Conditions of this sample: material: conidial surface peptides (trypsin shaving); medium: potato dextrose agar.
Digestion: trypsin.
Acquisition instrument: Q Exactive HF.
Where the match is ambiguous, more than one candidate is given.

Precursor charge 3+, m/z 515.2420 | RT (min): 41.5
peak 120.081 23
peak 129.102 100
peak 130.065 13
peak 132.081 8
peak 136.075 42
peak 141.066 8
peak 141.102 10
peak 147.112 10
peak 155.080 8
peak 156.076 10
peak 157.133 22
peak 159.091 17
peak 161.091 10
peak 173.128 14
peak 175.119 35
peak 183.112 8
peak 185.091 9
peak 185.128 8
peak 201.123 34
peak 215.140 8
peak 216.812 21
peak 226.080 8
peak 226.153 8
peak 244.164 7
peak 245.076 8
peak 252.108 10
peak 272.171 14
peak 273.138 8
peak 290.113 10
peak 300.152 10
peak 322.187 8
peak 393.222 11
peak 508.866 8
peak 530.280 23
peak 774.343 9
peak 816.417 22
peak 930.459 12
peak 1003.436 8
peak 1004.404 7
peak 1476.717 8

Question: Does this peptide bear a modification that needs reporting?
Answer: No.

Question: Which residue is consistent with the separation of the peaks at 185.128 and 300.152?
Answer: Difference 115.024, in line with aspartate (D) (residue mass 115.027).

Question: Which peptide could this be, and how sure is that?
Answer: LADLQNDEDHAFR
Est. probability: 0.99

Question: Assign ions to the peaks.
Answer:
120.08 → imm F
157.13 → a2
175.12 → y1
185.13 → b2
300.15 → b3
322.19 → y2
393.22 → y3
530.28 → y4
774.34 → y6
1003.44 → y8

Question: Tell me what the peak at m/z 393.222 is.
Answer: m/z 393.222 = y3; the last 3 residues (AFR), charge 1+.